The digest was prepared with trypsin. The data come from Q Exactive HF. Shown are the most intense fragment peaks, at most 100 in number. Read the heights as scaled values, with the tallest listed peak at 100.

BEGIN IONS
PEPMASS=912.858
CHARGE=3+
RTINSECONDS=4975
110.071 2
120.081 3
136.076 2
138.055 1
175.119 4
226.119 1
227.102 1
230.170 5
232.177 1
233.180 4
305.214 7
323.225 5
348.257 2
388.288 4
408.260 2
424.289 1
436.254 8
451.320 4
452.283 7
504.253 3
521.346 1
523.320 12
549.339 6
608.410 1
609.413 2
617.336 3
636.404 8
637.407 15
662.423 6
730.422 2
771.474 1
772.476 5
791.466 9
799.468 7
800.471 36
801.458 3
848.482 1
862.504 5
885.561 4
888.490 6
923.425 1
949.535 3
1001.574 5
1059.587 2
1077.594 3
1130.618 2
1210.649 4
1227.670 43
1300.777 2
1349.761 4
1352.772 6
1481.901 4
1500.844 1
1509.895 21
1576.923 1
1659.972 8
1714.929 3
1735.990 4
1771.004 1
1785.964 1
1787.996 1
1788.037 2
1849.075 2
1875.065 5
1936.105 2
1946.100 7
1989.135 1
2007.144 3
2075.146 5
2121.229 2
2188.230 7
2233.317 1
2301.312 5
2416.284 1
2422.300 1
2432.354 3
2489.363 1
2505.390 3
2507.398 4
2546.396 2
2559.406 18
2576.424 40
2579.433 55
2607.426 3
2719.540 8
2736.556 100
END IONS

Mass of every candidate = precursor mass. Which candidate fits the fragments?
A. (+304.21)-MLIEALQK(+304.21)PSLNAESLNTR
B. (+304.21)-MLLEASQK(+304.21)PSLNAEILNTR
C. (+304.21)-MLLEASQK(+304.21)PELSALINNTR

Which one? C, (+304.21)-MLLEASQK(+304.21)PELSALINNTR. b and y ions matched in the spectrum: 11 for A, 19 for B and 29 for C.

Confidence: near certain
Annotated peaks: 2736.556 is precursor | 1227.670 is y11 | 1509.895 is b8 | 791.466 is b4 | 436.254 is b1 | 1659.972 is y12 | 2188.230 is y17 | 305.214 is intact tag | 1946.100 is y15 | 888.490 is y8 | 549.339 is b2 | 662.423 is b3 | 862.504 is b5 | 1001.574 is y9 | 1875.065 is y14 | 2301.312 is y18 | 2075.146 is y16 | 1481.901 is a8 | 175.119 is y1 | 1735.990 is b10 | 1210.649 is y11-NH3 | 504.253 is y4 | 1077.594 is b7 | 2007.144 is b13 | 949.535 is b6 | 617.336 is y5 | 801.458 is y7 | 730.422 is y6 | 408.260 is a1 | 1849.075 is b11 | 1788.037 is y13 | 1130.618 is y10 | 1936.105 is b12 | 1059.587 is b7-H2O | 1989.135 is b13-H2O | 1771.004 is y13-NH3 | 2233.317 is b15 | 521.346 is a2